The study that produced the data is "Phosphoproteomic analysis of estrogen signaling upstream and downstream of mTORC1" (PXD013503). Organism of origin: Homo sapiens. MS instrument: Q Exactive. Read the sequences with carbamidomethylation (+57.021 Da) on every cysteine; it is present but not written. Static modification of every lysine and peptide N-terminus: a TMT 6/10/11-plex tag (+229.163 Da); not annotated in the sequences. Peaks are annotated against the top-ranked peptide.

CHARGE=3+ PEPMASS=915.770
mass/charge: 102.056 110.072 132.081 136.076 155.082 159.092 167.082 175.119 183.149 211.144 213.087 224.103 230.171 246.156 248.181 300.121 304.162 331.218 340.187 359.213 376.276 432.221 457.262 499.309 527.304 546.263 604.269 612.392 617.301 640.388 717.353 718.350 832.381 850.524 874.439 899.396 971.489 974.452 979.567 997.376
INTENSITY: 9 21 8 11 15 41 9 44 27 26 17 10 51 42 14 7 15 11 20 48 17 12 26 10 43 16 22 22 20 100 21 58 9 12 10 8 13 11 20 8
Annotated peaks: {"y1 +R": 175.12, "y2 +A": 246.16, "y4 +GE": 432.22, "y5 +N": 546.26, "y6 +A": 617.30, "y7 +T": 718.35, "y9 +GV": 874.44, "y10 +P": 971.49, "b1 +E": 359.21, "b3 +PA": 527.30, "b4 +L": 640.39, "b6 +PL": 850.52, "b7 +E": 979.57, "y19-98^2": 899.40, "a1": 331.22, "a3": 499.31, "a4": 612.39, "PG internal": 155.08, "LP-28 internal": 183.15, "LP internal": 211.14, "PD internal": 213.09, "PDS internal": 300.12, "PLE internal": 340.19, "immonium E": 102.06, "intact tag": 230.17}
Suggested sequence: EPALPLEPDSGGNTS(+79.97)PGVTANGEAR - fair; EPALPLEPDS(+79.97)GGNTSPGVTANGEAR - speculative; EPALPLEPDSGGNT(+79.97)SPGVTANGEAR - speculative
The doubt is over which residue is modified.
Taxon: Homo sapiens
Observed mass: 2744.288 Da